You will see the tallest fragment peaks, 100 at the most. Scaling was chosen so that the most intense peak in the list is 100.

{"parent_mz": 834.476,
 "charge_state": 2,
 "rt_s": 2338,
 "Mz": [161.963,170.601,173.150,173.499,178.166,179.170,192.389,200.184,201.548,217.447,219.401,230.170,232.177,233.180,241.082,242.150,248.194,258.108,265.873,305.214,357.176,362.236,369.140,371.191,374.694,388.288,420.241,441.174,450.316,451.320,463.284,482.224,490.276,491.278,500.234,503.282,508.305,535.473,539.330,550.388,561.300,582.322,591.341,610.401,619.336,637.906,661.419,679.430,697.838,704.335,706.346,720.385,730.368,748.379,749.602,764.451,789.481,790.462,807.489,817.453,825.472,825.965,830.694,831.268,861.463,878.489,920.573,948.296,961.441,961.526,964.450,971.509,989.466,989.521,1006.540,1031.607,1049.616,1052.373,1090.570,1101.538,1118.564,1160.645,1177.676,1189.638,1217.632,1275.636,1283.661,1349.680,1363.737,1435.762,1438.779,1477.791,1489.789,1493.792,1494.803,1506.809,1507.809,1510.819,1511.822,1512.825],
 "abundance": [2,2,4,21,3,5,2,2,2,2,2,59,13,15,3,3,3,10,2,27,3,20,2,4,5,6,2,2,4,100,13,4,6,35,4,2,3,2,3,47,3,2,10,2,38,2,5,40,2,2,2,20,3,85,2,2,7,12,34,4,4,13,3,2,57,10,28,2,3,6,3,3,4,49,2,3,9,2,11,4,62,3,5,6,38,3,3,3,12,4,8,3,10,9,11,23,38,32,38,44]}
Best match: (tmtpro)-GEQELQEVK(tmtpro)
Certainty: very high
Molecular formula: C60[13C]14H124N14[15N]4O24; Monoisotopic mass: 1666.9387 Da; Matched intensity: 63%; Cleavages seen: 8 of 8; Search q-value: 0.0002; Protein: Amino acid transporter (Slc1a4, A6JQ21); Taxon: Rattus norvegicus; Neutral mass: 1666.937 Da; Order taken from the database: none
Labelled peaks: 242.150 -> LQ internal, 258.108 -> EQ internal, 305.214 -> cleaved tag, 357.176 -> QEV internal, 362.236 -> b1+, 371.191 -> QEL internal, 451.320 -> y1+, 463.284 -> a2+, 491.278 -> b2+, 500.234 -> EQEL internal, 550.388 -> y2+, 591.341 -> a3+, 619.336 -> b3+, 661.419 -> y3-H2O+, 679.430 -> y3+, 720.385 -> a4+, 730.368 -> b4-H2O+, 748.379 -> b4+, 789.481 -> y4-H2O+, 790.462 -> y4-NH3+, 807.489 -> y4+, 825.472 -> parent-H2O++, 825.965 -> parent-NH3++, 861.463 -> b5+, 920.573 -> y5+, 961.526 -> a6+, 971.509 -> b6-H2O+, 989.521 -> b6+, 1031.607 -> y6-H2O+, 1049.616 -> y6+, 1090.570 -> a7+, 1101.538 -> b7-NH3+, 1118.564 -> b7+, 1160.645 -> y7-NH3+, 1177.676 -> y7+, 1189.638 -> a8+, 1217.632 -> b8+

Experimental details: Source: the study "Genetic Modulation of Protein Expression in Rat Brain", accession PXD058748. Organism of origin: Rattus norvegicus. Sample conditions: material: whole brain. The proteins were cleaved with trypsin. Setup: Orbitrap Fusion, HCD.